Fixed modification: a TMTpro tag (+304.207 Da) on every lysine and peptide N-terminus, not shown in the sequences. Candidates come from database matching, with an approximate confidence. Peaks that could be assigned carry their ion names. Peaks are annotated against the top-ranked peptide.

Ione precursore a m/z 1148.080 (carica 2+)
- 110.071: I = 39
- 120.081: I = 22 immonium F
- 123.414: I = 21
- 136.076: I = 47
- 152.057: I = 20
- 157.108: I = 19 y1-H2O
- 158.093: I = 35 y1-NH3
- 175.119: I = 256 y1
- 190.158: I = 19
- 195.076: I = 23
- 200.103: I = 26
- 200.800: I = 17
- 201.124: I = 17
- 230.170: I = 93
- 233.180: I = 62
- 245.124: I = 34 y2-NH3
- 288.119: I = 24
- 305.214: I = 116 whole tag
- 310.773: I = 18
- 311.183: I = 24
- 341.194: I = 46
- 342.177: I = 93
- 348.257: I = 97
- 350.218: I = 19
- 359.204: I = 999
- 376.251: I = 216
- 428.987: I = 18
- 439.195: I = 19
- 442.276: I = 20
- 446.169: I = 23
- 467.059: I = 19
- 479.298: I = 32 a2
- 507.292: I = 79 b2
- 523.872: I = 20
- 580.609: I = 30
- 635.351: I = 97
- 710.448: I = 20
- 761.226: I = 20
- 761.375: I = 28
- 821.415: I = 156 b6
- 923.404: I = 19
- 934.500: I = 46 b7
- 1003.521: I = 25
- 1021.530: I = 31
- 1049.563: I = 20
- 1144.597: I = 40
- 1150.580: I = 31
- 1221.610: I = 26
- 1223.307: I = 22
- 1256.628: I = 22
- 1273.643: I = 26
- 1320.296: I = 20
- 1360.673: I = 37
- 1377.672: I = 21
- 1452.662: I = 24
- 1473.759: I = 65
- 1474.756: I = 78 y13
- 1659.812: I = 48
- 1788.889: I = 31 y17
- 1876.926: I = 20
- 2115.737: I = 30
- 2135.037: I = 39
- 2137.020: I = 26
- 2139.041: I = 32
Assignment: VCEAGGLFVNSPEEPSLSR (fairly high)
Modified residues: only the fixed ones
Molecular formula: C93[13C]7H160N24[15N]2O33S
Monoisotopic mass: 2294.1537 Da
Intensity explained: 24%
Cleavages seen: 4 of 18
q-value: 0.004
Taxon: Homo sapiens
Stretches of unproven order: V1-C2, E3-G6, F8-S18

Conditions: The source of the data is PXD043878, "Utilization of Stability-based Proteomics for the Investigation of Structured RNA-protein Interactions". The biological source of the sample is Homo sapiens. The proteins underwent trypsin digestion. Recorded with HCD fragmentation (instrument: Orbitrap Exploris 480).